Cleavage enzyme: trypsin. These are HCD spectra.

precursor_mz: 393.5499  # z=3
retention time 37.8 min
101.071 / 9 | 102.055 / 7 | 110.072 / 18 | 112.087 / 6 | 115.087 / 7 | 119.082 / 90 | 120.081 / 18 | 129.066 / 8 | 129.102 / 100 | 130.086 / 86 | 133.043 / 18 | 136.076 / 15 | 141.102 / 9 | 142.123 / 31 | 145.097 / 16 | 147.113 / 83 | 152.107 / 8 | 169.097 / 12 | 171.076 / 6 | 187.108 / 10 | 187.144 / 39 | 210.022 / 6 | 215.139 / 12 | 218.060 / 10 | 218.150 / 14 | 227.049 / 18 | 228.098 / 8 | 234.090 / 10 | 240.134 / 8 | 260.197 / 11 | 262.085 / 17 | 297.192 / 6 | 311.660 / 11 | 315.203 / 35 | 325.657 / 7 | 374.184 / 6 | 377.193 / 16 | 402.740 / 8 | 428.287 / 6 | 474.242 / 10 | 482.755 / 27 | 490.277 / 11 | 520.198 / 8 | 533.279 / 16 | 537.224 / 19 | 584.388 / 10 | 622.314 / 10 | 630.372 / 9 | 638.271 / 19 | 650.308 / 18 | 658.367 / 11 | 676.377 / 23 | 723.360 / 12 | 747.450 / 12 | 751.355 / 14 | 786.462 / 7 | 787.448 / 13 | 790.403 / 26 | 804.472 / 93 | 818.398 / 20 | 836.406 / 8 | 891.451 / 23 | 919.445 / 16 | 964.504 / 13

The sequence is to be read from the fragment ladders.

The precursor is at m/z 393.5499, its charge is 3+, and its neutral mass is 1177.628 Da.

y series (read from the C-terminus; start 19.018, water plus a proton):
y1 147.113: +128.095 = K
y2 218.150: +71.037 = A
y3 315.203: +97.053 = P
y4 428.287: +113.084 = L/I
y5 584.388: +156.101 = R
y6 747.450: +163.062 = Y
y7 804.472: +57.022 = G
y8 964.504: +160.032 = C(+57.02)
Subtract the last y ion from the whole peptide (MH+): 214.13 = tentatively L/I + T, order unknown

b ladder, starting at 1.007 for a proton, read from the N-terminus:
b2 215.139: +214.132 = tentatively L/I + T, order unknown
b? 751.355: +536.216 = an unresolved gap

Sequence with mass gaps: [214.132]C[Carbamidomethyl]GYRLPAK. L = Leu or Ile.

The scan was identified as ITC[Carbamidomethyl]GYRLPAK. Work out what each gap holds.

The gap of 214.132 is IT, calculated 214.132.
Its calculated mass is 1177.628 Da, and the precursor gives 1177.628.

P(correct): 99%
Ions assigned: y1 = 147.113 | y2 = 218.150 | y3 = 315.203 | y4 = 428.287 | y5 = 584.388 | y6 = 747.450 | y7 = 804.472 | y7++ = 402.740 | y8 = 964.504 | y8++ = 482.755 | y9++ = 533.279 | b2 = 215.139 | b6 = 751.355 | y1-H2O = 129.102 | y1-NH3 = 130.086 | y3-H2O = 297.192 | y7-NH3 = 787.448 | y8-NH3++ = 474.242 | a2 = 187.144 | a6 = 723.360 | internal-PA-CO = 141.102 | internal-PA = 169.097 | internal-C[Carbamidomethyl]G = 218.060 | internal-TC[Carbamidomethyl]-CO = 234.090 | internal-TC[Carbamidomethyl] = 262.085 | internal-GYR = 377.193 | internal-GYRL = 490.277 | internal-C[Carbamidomethyl]GYR = 537.224 | imm. R-NH3 = 112.087 | imm. C(cam) = 133.043 | imm. Y = 136.076